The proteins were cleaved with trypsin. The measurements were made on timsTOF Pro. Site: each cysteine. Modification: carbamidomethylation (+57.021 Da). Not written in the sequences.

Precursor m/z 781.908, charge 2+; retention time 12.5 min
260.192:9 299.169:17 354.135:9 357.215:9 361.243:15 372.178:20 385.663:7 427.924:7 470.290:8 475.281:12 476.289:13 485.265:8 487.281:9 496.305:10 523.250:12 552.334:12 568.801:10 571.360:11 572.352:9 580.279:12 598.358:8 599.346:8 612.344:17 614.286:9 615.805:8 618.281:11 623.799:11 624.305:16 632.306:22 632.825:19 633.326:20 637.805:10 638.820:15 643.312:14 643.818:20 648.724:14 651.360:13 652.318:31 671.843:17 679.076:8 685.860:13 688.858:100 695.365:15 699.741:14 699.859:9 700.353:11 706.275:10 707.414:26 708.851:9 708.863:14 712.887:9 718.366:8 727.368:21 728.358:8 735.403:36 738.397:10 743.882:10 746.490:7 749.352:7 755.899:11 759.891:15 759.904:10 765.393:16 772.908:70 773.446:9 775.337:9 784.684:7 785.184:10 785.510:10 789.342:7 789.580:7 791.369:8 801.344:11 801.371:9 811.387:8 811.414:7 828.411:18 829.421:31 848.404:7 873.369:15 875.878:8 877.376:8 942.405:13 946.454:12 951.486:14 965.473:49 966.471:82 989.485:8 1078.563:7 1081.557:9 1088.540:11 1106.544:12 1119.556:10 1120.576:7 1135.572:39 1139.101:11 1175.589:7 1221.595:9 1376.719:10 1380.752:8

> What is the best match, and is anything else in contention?
SVIQGIHTDHNTLK
Confidence: 99%

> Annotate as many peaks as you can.
y2: 260.192
y3: 361.243
y4: 475.281
y5: 612.344
y6: 727.368
y7: 828.411
y8: 965.473
y9: 1078.563
y10: 1135.572
y12: 1376.719
y12++: 688.858
y13++: 738.397
b5: 485.265
b6: 598.358
b7: 735.403
b9: 951.486
b10: 1088.540
b12++: 652.318
b13++: 708.863
y7-NH3: 811.387
y11-NH3++: 623.799
b12-H2O++: 643.312
b12-NH3++: 643.818
b13-H2O++: 699.859
b13-NH3++: 700.353
a7: 707.414
parent-H2O++: 772.908
int IQG: 299.169
y11-NH3++ iso1: 624.305

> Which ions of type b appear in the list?
b5, b6, b7, b9, b10, b12 and b13.

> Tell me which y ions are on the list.
y2, y3, y4, y5, y6, y7, y8, y9, y10, y12 and y13.

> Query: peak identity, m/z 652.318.
m/z 652.318 corresponds to b12++, i.e. the first 12 residues (SVIQGIHTDHNT), charge 2+.

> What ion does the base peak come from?
The signal at m/z 688.858 corresponds to y12++, namely the last 12 residues (IQGIHTDHNTLK), charge 2+.